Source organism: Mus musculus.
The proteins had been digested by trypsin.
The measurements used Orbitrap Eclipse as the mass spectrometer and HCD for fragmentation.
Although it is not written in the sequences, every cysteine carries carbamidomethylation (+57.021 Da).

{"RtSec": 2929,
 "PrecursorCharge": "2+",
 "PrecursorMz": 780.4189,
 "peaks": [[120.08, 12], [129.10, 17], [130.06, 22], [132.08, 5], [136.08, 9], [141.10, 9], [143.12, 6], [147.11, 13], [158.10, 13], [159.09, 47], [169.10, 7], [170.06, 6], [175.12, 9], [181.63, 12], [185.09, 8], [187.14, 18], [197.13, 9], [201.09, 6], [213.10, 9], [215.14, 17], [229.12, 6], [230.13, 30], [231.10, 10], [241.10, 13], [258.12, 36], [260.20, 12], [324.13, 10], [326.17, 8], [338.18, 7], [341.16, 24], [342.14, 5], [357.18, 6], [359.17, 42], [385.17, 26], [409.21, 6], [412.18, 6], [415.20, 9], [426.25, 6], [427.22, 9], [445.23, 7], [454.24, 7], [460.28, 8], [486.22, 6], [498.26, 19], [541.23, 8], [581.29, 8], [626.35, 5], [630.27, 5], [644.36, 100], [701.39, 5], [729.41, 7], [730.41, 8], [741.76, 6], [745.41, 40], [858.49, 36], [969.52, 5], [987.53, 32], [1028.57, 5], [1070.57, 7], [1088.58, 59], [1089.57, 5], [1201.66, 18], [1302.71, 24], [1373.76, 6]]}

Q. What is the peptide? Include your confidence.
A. WATLTELTPSAELK - 0.99

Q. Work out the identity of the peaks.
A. 129.10 = y1-H2O | 147.11 = y1 | 159.09 = imm(W) | 185.09 = internal PS | 187.14 = internal TL-CO | 197.13 = internal TL-H2O | 201.09 = internal AE | 215.14 = internal TL | 230.13 = a2 | 231.10 = internal TE | 258.12 = b2 | 260.20 = y2 | 341.16 = b3-H2O | 357.18 = internal TPSA | 359.17 = b3 | 385.17 = internal PSAE | 445.23 = internal TLTE | 454.24 = b4-H2O | 460.28 = y4 | 498.26 = internal PSAEL | 626.35 = y6-H2O | 644.36 = y6 | 745.41 = y7 | 858.49 = y8 | 969.52 = y9-H2O | 987.53 = y9 | 1070.57 = y10-H2O | 1088.58 = y10 | 1201.66 = y11 | 1302.71 = y12 | 1373.76 = y13

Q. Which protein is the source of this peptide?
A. TBC1 domain family member 2A (Tbc1d2, B1AVH7), residues 600 to 613.

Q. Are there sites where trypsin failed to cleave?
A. Zero missed sites.